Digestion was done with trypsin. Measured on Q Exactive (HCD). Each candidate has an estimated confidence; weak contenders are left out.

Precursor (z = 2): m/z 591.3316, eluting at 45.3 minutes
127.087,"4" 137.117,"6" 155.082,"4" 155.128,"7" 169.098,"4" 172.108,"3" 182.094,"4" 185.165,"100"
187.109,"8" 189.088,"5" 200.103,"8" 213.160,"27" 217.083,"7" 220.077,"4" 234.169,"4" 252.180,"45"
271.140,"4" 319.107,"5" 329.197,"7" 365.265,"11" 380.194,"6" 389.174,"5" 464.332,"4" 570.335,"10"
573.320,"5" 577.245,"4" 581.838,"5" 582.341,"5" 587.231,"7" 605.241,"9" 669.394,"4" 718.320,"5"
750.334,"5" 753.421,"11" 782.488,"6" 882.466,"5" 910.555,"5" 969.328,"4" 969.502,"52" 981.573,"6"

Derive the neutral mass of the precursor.
Subtract 1.00728 from the m/z and multiply the result by 2: 1180.649 Da.

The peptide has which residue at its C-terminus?
K = lysine.

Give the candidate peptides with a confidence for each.
LVSESSDVLPK[Label:13C(6)15N(2)] (prob. 0.99)

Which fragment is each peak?
m/z 185.165: a2
m/z 969.502: y9
m/z 252.180: y2
m/z 213.160: b2
m/z 753.421: y7
m/z 365.265: y3
m/z 187.109: VS internal
m/z 217.083: SE internal
m/z 155.128: y1
m/z 137.117: y1-18
m/z 189.088: SE-28 internal
m/z 882.466: y8
m/z 718.320: b7
m/z 464.332: y4
m/z 234.169: y2-18
m/z 169.098: VS-18 internal

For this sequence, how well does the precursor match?
The calculated m/z comes out at 591.3288, for an error of +4.7 ppm.

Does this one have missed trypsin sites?
No missed sites.

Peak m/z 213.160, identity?
m/z: 213.160 | Ion: b2 | Description: the first 2 residues (LV), charge 1+